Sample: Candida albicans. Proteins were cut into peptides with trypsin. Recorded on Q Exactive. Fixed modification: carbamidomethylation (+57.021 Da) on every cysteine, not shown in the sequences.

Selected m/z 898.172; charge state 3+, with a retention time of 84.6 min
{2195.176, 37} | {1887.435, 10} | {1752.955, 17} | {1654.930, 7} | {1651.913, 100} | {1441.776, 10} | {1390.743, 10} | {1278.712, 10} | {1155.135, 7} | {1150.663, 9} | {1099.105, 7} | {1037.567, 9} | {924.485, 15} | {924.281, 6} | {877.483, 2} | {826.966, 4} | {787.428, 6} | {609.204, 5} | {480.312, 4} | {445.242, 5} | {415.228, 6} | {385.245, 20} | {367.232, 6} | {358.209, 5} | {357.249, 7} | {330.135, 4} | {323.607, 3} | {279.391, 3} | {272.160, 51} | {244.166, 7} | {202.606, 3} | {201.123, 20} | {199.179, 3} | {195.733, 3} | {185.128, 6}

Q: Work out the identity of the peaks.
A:
IA internal	185.128
b2+	201.123
y2+	244.166
b3+	272.160
a4+	357.249
y3+	358.209
b4-H2O+	367.232
b4+	385.245
y4+	445.242
b5-H2O+	480.312
y7+	787.428
y8+	924.485
y9+	1037.567
y10+	1150.663
y11+	1278.712
y12+	1441.776
y14+	1651.913
y15+	1752.955
y21+	2195.176

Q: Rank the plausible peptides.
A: SIALIGGGTGITPLYQLLHQITSNPK (secure)

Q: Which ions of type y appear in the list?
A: y2, y3, y4, y7, y8, y9, y10, y11, y12, y14, y15 and y21.

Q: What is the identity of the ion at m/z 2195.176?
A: m/z 2195.176 corresponds to y21+, i.e. the last 21 residues (GGGTGITPLYQLLHQITSNPK), charge 1+.

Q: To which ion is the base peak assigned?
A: The peak at m/z 1651.913 belongs to y14+, i.e. the last 14 residues (PLYQLLHQITSNPK), charge 1+.